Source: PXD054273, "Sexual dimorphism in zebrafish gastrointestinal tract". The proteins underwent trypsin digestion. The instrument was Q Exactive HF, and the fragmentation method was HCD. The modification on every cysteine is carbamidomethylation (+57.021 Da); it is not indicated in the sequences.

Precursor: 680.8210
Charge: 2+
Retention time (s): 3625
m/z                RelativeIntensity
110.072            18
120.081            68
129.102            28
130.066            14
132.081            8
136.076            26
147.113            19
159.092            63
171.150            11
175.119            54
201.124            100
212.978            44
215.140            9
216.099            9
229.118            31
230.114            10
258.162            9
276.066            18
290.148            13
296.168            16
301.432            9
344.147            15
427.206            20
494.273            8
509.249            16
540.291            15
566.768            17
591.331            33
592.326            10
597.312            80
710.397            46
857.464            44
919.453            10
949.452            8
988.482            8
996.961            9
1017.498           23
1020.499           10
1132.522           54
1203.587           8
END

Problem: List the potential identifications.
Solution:
1. DIDCFLGLHDR	secure

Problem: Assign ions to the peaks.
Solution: 201.124 a2 | 597.312 y5 | 120.081 Imm-F | 175.119 y1 | 1132.522 y9 | 710.397 y6 | 857.464 y7 | 229.118 b2 | 1017.498 y8 | 427.206 y3 | 276.066 internal DC | 110.072 Imm-H | 566.768 y9²⁺ | 509.249 y8²⁺ | 344.147 b3 | 540.291 y4 | 290.148 y2

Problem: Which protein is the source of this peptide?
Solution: Importin-7 (ipo7, Q6NYN3), residues 824 to 834.